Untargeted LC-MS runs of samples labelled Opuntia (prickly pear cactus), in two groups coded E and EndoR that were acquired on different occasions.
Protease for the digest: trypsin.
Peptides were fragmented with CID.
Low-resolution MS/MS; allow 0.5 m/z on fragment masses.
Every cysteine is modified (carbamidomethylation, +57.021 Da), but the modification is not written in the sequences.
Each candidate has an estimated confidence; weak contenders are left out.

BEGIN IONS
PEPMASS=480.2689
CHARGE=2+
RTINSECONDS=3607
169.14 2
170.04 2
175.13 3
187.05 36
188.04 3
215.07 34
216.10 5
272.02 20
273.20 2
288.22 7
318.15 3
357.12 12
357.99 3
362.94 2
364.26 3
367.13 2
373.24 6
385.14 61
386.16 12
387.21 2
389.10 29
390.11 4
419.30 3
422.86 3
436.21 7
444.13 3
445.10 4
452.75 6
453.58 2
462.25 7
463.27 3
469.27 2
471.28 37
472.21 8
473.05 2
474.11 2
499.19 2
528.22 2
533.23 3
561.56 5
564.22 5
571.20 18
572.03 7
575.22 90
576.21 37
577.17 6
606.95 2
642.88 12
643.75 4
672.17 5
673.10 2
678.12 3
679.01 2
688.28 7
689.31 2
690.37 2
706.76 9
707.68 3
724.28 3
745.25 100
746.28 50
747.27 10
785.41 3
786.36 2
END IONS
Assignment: DVGLWTLR (firm, 99%)
Calculated monoisotopic mass: 958.5236 Da
Mass error: -0.4 ppm
Bond coverage: 6 of 7
Fragment ions: 175.13 y1 +R, 389.10 y3 +TL, 575.22 y4 +W, 688.28 y5 +L, 745.25 y6 +G, 215.07 b2 +DV, 272.02 b3 +G, 385.14 b4 +L, 571.20 b5 +W, 672.17 b6 +T, 785.41 b7 +L, 367.13 b4-H2O, 187.05 a2, 357.12 a4, 471.28 parent-H2O++, 386.16 b4 isotope, 390.11 y3 isotope, 572.03 b5 isotope, 576.21 y4 isotope, 673.10 b6 isotope, 689.31 y5 isotope, 746.28 y6 isotope, 786.36 b7 isotope